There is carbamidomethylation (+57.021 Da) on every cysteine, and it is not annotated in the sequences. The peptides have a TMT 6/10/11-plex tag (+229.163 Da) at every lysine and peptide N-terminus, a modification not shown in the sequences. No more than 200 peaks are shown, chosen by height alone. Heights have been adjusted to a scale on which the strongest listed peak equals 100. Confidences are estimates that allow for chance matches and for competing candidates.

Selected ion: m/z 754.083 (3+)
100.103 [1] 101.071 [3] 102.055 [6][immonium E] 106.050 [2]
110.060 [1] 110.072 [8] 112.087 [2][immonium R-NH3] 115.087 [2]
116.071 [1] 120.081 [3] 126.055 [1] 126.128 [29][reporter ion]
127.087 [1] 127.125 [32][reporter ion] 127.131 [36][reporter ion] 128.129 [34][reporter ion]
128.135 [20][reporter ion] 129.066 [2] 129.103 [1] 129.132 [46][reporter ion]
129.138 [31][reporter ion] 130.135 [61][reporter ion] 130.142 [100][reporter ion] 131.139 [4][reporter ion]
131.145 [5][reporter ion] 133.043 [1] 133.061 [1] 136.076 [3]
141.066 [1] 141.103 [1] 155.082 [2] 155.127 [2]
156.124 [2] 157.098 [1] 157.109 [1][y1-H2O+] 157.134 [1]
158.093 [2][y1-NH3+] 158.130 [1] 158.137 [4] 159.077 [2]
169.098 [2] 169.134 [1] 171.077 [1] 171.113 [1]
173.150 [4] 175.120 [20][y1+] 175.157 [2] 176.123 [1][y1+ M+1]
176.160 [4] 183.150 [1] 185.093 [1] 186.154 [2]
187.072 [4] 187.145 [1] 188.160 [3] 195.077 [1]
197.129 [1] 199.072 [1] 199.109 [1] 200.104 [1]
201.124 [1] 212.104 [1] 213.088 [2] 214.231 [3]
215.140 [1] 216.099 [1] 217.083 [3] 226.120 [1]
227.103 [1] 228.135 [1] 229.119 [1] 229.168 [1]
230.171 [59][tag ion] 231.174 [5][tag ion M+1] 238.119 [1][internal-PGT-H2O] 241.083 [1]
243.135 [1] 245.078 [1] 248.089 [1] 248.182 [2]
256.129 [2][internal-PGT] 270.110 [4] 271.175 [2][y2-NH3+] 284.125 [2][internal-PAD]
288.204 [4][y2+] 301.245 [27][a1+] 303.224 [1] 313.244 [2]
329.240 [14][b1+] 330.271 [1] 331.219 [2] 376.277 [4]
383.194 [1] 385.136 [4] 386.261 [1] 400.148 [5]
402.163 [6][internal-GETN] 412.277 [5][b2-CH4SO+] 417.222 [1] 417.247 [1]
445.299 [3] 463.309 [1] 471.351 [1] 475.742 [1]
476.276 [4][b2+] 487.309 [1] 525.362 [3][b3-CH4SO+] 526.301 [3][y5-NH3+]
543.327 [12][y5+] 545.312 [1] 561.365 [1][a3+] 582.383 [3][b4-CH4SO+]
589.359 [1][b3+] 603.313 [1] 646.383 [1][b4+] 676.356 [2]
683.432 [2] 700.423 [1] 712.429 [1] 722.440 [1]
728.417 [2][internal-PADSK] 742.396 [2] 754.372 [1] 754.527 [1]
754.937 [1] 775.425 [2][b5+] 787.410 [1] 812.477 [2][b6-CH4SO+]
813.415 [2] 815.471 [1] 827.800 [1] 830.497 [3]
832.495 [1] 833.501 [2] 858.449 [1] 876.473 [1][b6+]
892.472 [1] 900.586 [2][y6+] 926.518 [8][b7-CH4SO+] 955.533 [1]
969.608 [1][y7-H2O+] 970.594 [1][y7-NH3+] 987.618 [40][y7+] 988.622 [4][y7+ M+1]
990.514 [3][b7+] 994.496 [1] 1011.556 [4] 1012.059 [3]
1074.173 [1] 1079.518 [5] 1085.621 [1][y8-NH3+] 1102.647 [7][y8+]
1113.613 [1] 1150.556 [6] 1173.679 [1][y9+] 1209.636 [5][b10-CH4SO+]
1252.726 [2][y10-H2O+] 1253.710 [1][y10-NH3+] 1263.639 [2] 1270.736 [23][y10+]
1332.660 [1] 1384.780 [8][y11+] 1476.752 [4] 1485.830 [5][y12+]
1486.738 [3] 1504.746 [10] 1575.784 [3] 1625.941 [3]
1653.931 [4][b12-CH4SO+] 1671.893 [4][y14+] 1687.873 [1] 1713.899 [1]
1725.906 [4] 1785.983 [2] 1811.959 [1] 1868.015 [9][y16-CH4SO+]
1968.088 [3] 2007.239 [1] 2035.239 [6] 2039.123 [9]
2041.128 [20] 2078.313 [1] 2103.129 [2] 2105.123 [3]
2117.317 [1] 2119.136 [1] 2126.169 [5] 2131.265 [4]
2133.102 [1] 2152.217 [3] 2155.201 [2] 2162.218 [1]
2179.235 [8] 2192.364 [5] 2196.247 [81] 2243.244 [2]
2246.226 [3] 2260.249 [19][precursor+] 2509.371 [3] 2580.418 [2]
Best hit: VM[Oxidation]LGETNPADSKPGTIR - 0.99
Modifications: oxidation on M2 | Elemental formula: C91[13C]8H168N24[15N]2O31S | Calculated monoisotopic mass: 2259.2299 Da | Intensity explained: 66% | Backbone bonds with an ion: 14 of 16 | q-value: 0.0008

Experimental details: The sample under study is from Homo sapiens. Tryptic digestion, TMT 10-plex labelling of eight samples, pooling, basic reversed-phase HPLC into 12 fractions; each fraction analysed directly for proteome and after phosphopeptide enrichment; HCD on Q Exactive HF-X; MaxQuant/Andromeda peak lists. Sample conditions: strain: iPSC line with NKX2-1 GFP and SFTPC tdTomato reporters; material: iPSC-derived alveolar epithelial type 2 cells; genotype: doxycycline-inducible KRAS G12D in AAVS1; extract: whole proteome; tmt mix: doxycycline vs vehicle. The proteins underwent trypsin digestion. The instrument was Q Exactive HF-X. Note that fragments of known charge are reported as if singly charged.